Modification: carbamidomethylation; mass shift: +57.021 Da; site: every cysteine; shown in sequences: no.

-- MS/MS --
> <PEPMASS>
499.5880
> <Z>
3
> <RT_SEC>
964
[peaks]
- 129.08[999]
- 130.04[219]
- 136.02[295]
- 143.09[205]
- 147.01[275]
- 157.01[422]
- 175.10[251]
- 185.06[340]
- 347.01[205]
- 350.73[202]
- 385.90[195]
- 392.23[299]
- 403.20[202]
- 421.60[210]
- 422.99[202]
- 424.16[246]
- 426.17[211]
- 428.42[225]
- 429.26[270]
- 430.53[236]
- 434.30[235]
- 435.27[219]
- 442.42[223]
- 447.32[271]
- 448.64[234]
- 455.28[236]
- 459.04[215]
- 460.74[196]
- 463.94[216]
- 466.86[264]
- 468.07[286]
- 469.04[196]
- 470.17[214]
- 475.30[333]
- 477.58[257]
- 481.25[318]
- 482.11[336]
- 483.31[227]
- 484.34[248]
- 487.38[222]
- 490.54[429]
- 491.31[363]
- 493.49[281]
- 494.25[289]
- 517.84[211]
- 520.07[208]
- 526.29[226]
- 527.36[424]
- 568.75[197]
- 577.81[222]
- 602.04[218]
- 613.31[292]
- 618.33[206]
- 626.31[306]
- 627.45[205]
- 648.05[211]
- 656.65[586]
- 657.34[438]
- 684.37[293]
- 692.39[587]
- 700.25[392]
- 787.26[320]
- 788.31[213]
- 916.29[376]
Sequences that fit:
1. LASATHESPQQTAR (very strong, 99%)
Molecular formula: C61H101N21O23 | Error: +2.8 ppm | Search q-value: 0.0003 | Order not shown by the fragments: P9-Q10
Assignments:
m/z 157.01: a2 or y1-H2O
m/z 175.10: y1
m/z 185.06: b2
m/z 347.01: y3
m/z 350.73: y6^2
m/z 426.17: b5-H2O
m/z 475.30: y4
m/z 493.49: prec-H2O^3
m/z 527.36: y9^2
m/z 577.81: y10^2
m/z 613.31: y11^2
m/z 626.31: b12^2
m/z 656.65: y12^2
m/z 692.39: y13^2
m/z 700.25: y6
m/z 787.26: y7
m/z 916.29: y8

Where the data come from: The sample material stems from Exaiptasia diaphana. Sample details: material: host tissue fraction (symbionts removed). Protein digestion was performed with trypsin. For these measurements the instrument was Orbitrap Fusion Lumos and fragmentation was done by HCD. Fragments were measured at unit resolution, so match them within 0.5 m/z.